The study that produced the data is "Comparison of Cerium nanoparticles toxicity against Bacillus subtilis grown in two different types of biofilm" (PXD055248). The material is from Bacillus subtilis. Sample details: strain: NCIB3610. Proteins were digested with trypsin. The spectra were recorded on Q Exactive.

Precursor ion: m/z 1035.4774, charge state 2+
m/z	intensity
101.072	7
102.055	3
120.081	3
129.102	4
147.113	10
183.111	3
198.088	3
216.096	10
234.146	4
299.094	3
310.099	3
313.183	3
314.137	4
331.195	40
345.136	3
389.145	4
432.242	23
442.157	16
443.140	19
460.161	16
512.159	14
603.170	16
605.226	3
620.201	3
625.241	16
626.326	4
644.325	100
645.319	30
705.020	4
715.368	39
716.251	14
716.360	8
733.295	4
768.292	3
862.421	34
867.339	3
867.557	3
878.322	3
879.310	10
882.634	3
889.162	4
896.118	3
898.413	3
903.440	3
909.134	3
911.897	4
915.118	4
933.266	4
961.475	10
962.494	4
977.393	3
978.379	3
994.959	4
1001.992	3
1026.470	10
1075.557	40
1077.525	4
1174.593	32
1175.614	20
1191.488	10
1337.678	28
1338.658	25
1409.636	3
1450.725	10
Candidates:
1) QSEDC[+57.0215]LYVNVFAPDTPSK	high
Formula: C90H136N22O32S
Error: -0.4 ppm
From protein: Para-nitrobenzyl esterase (pnbA, P37967)
Protein positions: 78-95
Precursor neutral mass: 2068.940 Da
Order not fixed by the main ion series: Q1-S2, N9-V10, P13-D14
Interpreted peaks: a1 (101.072), immonium E (102.055), immonium F (120.081), y1-H2O (129.102), y1 (147.113), b2-H2O (198.088), b2 (216.096), y2 (234.146), y3-H2O (313.183), PDT internal (314.137), y3 (331.195), b3 (345.136), y4 (432.242), b4-H2O (442.157), b4-NH3 (443.140), b4 (460.161), b5-NH3 (603.170), b5 (620.201), y6-H2O (626.326), y6 (644.325), y7 (715.368), b6-NH3 (716.251), b6 (733.295), y8 (862.421), b7-H2O (878.322), b7-NH3 (879.310), b8-H2O (977.393), b8-NH3 (978.379), prec-H2O++ (1026.470), y10 (1075.557), y11 (1174.593), b10-NH3 (1191.488), y12 (1337.678)